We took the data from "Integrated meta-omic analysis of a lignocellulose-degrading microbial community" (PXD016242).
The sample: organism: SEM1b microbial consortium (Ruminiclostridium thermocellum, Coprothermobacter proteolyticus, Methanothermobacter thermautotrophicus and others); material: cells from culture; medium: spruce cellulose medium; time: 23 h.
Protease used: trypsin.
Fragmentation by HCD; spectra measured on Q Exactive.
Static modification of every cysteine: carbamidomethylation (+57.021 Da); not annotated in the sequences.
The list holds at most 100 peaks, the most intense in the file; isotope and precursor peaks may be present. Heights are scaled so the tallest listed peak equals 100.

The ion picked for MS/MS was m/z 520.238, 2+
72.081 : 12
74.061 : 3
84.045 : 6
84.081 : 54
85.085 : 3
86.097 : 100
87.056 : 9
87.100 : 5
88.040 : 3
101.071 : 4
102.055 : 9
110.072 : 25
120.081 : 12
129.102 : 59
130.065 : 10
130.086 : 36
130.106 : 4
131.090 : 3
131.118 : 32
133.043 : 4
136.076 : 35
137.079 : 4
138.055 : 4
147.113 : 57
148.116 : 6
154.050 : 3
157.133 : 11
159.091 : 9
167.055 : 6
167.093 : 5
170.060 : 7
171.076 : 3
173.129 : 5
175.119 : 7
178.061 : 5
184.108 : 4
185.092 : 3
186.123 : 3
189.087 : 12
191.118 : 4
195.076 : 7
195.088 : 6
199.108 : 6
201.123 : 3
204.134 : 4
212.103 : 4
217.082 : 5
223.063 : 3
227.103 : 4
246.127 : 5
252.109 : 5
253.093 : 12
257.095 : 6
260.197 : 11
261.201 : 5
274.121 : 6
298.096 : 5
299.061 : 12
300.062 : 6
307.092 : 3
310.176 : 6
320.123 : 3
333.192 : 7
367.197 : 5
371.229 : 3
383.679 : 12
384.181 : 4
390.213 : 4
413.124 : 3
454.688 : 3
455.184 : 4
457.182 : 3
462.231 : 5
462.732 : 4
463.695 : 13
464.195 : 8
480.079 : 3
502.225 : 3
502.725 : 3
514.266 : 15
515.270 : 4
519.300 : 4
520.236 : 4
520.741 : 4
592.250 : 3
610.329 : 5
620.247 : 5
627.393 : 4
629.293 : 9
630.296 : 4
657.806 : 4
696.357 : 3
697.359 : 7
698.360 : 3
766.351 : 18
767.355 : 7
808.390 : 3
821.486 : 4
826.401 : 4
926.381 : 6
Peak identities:
- y1, 147.113
- y2, 310.176
- y3, 367.197
- y4, 514.266
- y5, 629.293
- y6, 766.351
- y6^2, 383.679
- y7, 926.381
- y7^2, 463.695
- b2, 274.121
- y1-H2O, 129.102
- y1-NH3, 130.086
- y7-H2O^2, 454.688
- y7-NH3^2, 455.184
- a2, 246.127
- precursor^2, 520.236
- internal-HD, 253.093
- internal-CH, 298.096
- internal-DFG, 320.123
- internal-CHD, 413.124
- internal-HDFG, 457.182
- imm. K-NH3, 84.081
- imm. L/I, 86.097
- imm. D, 88.040
- imm. H, 110.072
- imm. F, 120.081
- imm. C(cam), 133.043
- imm. Y, 136.076
- imm. K-NH3 13C, 85.085
- imm. L/I 13C, 87.100
- y1-H2O 13C, 130.106
- y1-NH3 13C, 131.090
- imm. Y 13C, 137.079
- y1 13C, 148.116
- y6^2 13C, 384.181
- y7^2 13C, 464.195
- y4 13C, 515.270
- precursor^2 13C, 520.741
- y5 13C, 630.296
- y6 13C, 767.355
Putative IDs:
#1 LCHDFGYK (99%)
Modified residues: only the fixed ones; Molecular formula: C47H66N12O13S; Calculated mass: 1038.4593 Da; Intensity explained: 62%; Backbone bonds with an ion: 7 of 7; Protein match: Histidine--tRNA ligase (hisS, A3DF35); Precursor neutral mass: 1038.461 Da